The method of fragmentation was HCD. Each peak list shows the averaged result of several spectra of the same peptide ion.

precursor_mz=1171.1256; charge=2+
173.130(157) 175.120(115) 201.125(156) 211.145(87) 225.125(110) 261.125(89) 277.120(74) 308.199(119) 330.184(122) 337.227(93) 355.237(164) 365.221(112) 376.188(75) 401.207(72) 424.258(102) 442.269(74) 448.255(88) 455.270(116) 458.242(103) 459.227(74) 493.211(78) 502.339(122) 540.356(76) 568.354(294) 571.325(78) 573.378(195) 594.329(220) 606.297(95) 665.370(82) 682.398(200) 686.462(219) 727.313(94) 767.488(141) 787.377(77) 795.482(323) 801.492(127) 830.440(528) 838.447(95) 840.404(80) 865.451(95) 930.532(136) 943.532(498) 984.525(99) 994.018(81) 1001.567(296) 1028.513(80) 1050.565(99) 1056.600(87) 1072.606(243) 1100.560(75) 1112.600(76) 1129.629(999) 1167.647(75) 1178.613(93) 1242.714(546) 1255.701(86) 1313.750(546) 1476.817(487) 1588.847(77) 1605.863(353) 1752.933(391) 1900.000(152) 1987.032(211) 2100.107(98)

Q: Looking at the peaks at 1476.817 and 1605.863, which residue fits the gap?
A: A difference of 129.046 is observed; it matches glutamate (E), residue mass 129.043.

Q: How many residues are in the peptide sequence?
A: The peptide is 21 residues long.

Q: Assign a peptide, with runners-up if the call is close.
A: LQISFFEYALGAAEDIANKIK (prob. 99%)

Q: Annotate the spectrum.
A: 502.339: y4 | 573.378: y5 | 686.462: y6 | 801.492: y7 | 930.532: y8 | 1001.567: y9 | 1072.606: y10 | 1129.629: y11 | 1242.714: y12 | 1313.750: y13 | 1476.817: y14 | 1605.863: y15 | 1752.933: y16 | 1900.000: y17 | 1987.032: y18 | 994.018: y18++ | 2100.107: y19 | 1050.565: y19++ | 355.237: b3 | 442.269: b4 | 865.451: b7 | 1028.513: b8 | 1112.600: y11-NH3 | 1588.847: y15-NH3 | 225.125: b2-NH3 | 337.227: b3-H2O | 424.258: b4-H2O | 571.325: b5-H2O | 173.130: int(IS-CO) | 201.125: int(IS) | 277.120: int(FE)